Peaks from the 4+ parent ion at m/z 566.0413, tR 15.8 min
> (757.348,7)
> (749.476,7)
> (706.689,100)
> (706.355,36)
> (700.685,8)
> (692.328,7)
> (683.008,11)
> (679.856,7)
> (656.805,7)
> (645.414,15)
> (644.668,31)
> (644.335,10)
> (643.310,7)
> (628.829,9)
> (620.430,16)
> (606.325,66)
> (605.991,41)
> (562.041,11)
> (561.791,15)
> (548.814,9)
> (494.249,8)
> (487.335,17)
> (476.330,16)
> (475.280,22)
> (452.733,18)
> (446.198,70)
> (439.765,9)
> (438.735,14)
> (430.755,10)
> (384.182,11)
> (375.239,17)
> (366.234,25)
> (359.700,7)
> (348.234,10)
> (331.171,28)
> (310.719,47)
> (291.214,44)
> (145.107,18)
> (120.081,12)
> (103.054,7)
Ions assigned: 291.214 y1 | 620.430 y3 | 310.719 y3^2 | 749.476 y4 | 375.239 y4^2 | 439.765 y5^2 | 475.280 y6^2 | 548.814 y7^2 | 628.829 y8^2 | 605.991 y11^3 | 644.335 y12^3 | 331.171 b2 | 446.198 b3 | 359.700 b4^2 | 452.733 b5^2 | 656.805 b8^2 | 692.328 b9^2 | 366.234 y4-H2O^2 | 430.755 y5-H2O^2 | 494.249 b6-H2O^2 | 561.791 p-NH3^4 | 120.081 imm(F) | 145.107 intact tag | 562.041 p-NH3^4 isotope | 606.325 y11^3 isotope
Candidates:
1. (itraq4)-ADDK(itraq4)E(cam)TC(cam)FAEEGK(itraq4)K(itraq4) (confidence 90%)
Molecular formula: C85[13C]12H157N23[15N]4O32S | Calculated monoisotopic mass: 2260.1493 Da | Precursor error: -5.8 ppm | Matched intensity: 64% | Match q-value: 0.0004 | Protein match: Albumin (ALB, P02768) | Location: 585-598 | Taxon: Homo sapiens | Observed mass: 2260.136 Da | Order not fixed by the main ion series: A1-D2, G12-K13

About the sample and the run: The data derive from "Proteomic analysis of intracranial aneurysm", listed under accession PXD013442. The biological source of the sample is Homo sapiens. The peptides come from proteins digested with trypsin. These are HCD spectra acquired on LTQ Orbitrap.